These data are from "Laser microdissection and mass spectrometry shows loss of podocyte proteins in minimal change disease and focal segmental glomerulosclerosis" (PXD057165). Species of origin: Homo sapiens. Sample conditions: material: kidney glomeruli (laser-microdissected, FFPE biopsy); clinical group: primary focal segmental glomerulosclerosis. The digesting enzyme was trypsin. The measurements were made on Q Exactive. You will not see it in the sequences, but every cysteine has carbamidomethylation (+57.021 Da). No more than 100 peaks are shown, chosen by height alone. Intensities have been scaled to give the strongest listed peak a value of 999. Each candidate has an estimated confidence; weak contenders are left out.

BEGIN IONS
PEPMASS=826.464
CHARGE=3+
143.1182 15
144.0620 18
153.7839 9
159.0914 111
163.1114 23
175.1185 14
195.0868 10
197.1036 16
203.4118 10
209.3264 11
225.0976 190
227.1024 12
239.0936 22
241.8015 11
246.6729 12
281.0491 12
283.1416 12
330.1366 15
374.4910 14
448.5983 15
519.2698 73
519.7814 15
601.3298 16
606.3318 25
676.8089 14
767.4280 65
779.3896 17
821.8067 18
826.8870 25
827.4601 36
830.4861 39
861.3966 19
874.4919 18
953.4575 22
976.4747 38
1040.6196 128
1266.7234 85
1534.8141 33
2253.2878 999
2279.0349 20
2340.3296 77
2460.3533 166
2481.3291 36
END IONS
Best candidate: HSPAPRPLVQQPEPLPIQVAFR, good
Modifications: none | Intensity explained: 64% | Bonds covered: 7 of 21 | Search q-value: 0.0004 | Protein match: Rho family-interacting cell polarization regulator 1 (RIPOR1, Q6ZS17) | Residues: 400-421 | Organism: Homo sapiens | Precursor neutral mass: 2476.370 Da | Order taken from the database: P3-Q11, P12-E13, P16-F21
Peak assignments: 175.1185 = y1; 197.1036 = a2; 225.0976 = b2; 227.1024 = int PE; 606.3318 = b11^2+; 830.4861 = y7; 1040.6196 = y9; 1266.7234 = y11; 1534.8141 = b14; 2253.2878 = y20; 2340.3296 = y21